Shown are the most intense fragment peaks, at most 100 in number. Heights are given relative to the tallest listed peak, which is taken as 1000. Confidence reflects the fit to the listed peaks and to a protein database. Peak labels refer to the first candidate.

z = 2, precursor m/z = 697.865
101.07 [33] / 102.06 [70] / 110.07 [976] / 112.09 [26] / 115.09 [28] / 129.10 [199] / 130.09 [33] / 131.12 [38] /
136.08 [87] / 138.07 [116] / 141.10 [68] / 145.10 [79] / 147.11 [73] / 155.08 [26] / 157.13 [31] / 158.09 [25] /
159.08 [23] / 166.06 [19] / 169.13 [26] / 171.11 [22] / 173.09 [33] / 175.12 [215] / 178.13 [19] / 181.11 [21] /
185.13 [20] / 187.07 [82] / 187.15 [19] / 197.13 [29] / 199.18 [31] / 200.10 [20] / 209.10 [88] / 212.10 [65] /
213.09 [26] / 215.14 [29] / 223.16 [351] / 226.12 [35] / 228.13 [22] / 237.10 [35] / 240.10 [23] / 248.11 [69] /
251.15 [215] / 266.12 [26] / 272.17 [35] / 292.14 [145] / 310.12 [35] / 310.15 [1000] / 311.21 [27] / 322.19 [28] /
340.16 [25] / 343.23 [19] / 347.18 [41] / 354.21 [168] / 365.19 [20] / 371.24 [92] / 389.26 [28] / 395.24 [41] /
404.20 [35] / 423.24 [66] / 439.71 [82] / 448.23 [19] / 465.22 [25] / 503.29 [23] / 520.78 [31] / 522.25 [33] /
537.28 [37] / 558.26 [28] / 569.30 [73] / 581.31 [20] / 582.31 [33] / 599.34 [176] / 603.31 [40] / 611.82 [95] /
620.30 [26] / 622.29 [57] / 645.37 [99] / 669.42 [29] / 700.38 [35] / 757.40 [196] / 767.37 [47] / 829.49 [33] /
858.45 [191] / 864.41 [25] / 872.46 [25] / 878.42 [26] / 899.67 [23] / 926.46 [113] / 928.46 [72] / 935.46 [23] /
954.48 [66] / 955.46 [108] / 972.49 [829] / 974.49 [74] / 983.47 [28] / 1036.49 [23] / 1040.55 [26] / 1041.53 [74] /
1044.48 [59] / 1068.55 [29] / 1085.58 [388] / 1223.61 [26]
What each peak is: y1 +R = 175.12, y3 +PV = 371.24, y5 +PM = 599.34, y6 +T = 700.38, y7 +G = 757.40, y8 +T = 858.45, y9 +N = 972.49, y10 +I = 1085.58, y11++ +H = 611.82, b2 +TA = 173.09, b3 +H = 310.15, b4 +I = 423.24, b5 +N = 537.28, y1-NH3 = 158.09, y3-NH3 = 354.21, y5-NH3 = 582.31, y9-H2O = 954.48, y9-NH3 = 955.46, y10-NH3 = 1068.55, y11-NH3++ = 603.31, b2-H2O = 155.08, b3-H2O = 292.14, a2 = 145.10, a4 = 395.24, int(TG) = 159.08, int(PV-CO) = 169.13, int(AH-CO) = 181.11, int(PV) = 197.13, int(AH) = 209.10, int(HI-CO) = 223.16, int(IN) = 228.13, int(HI) = 251.15, int(AHI) = 322.19, int(HIN) = 365.19, immonium H = 110.07, immonium R-NH3 = 112.09
What it could be:
  TAHINTGTPMPVR - 99%
Chemical formula: C59H99N19O18S; Theoretical neutral mass: 1393.7136 Da; Share of listed intensity explained: 68%; Backbone bonds with an ion: 9 of 12; Protein: Large ribosomal subunit protein uL11m (mrpl19, Q7RX40); Organism: Neurospora crassa; Neutral mass: 1393.715 Da

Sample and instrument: The sample derives from Neurospora crassa. Sample conditions: strain: FGSC 2489; genotype: wild type; medium: Vogel's salts, pre-grown on 2% sucrose; treatment: D-xylose; dose: 2 mM; time: 2 minute. The peptides come from proteins digested with trypsin. MS instrument: Q Exactive.